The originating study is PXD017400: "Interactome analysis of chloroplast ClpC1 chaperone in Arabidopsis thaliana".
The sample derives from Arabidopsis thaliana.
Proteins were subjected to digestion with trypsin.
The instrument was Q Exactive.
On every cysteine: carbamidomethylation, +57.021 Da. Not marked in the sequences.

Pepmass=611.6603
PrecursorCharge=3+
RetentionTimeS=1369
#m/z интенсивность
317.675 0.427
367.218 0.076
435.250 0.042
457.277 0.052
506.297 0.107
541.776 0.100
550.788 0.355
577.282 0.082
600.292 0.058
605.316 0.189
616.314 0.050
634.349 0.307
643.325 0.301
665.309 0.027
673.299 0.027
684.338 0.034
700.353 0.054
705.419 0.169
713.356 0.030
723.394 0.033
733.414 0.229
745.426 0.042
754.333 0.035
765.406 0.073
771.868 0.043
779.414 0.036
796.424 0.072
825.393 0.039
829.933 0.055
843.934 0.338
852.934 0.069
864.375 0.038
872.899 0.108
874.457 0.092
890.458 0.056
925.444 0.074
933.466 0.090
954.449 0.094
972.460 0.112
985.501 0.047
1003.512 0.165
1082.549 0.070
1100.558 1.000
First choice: [Formyl]-LRHAQVPEEARELEK, 75%
Observed mass: 1831.959 Da
Annotated peaks:
317.675 b5 2+
435.250 b3
541.776 y9-H2O 2+
550.788 y9 2+
634.349 b5
705.419 a6
733.414 b6
745.426 y6
779.414 b13 2+
843.934 b14 2+
874.457 y7
985.501 y8-H2O
1003.512 y8
1082.549 y9-H2O
1100.558 y9